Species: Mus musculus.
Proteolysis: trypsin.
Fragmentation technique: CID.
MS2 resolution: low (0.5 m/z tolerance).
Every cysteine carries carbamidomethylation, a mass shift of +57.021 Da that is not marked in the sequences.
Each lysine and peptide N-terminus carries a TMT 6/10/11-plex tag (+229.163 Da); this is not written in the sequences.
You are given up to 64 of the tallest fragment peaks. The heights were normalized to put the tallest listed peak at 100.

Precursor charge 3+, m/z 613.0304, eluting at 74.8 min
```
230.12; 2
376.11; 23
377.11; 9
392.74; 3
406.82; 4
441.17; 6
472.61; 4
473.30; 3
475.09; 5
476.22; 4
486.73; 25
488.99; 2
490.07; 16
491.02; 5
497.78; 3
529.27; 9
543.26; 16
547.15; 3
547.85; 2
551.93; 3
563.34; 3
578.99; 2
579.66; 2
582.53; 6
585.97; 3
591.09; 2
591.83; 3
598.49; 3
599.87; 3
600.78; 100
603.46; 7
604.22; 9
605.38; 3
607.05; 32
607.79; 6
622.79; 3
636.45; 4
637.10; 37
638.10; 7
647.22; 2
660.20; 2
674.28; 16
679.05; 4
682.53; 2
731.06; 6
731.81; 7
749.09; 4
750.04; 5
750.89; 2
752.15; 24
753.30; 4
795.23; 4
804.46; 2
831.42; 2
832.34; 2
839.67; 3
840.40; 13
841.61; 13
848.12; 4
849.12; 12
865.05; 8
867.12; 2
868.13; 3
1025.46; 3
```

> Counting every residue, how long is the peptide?
11 residues.

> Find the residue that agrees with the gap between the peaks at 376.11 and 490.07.
Difference 113.96, in line with asparagine (N) (residue mass 114.04).

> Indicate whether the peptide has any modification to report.
None to report.

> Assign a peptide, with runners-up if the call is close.
RLSLLCIDFNK (prob. 0.99)

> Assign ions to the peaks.
376.11 y1, 486.73 b6^2, 490.07 y2, 491.02 y2 isotope, 543.26 b7^2, 600.78 b8^2, 607.05 precursor-H2O^3, 637.10 y3, 638.10 y3 isotope, 674.28 b9^2, 752.15 y4, 753.30 y4 isotope